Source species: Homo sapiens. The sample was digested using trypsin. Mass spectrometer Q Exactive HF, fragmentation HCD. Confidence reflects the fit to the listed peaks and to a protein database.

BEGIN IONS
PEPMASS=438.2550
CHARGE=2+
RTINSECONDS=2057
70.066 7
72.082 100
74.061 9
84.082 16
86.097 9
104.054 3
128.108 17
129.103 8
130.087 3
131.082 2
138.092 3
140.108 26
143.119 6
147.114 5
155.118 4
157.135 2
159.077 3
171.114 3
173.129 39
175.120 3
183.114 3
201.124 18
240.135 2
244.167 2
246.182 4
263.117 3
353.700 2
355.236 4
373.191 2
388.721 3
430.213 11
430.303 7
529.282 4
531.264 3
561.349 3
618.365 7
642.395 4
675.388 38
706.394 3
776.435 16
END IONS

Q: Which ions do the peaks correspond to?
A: y(1) 147.114, y(2) 246.182, y(3) 430.303, y(4) 561.349, y(5) 618.365, y(6) 675.388, y(7) 776.435, y(7)++ 388.721, b(2) 201.124, y(1)-H2O 129.103, y(1)-NH3 130.087, b(2)-H2O 183.114, b(3)-H2O 240.135, a(2) 173.129, TG-CO internal 131.082, TG internal 159.077, GMK(prop) internal 373.191, GGMK(prop) internal 430.213, immonium V 72.082, immonium T 74.061, immonium K-NH3 84.082, immonium M 104.054

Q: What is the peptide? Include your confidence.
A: VTGGMK(prop)VK
Conf.: 0.90
Not ruled out: none close

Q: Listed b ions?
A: b2.

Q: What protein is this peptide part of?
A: Small ribosomal subunit protein uS11 (RPS14, P62263), residues 56 to 63.

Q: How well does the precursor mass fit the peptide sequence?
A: The deviation from the calculated m/z of 438.2546 is +0.9 ppm.

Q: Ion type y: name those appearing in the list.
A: y1, y2, y3, y4, y5, y6 and y7.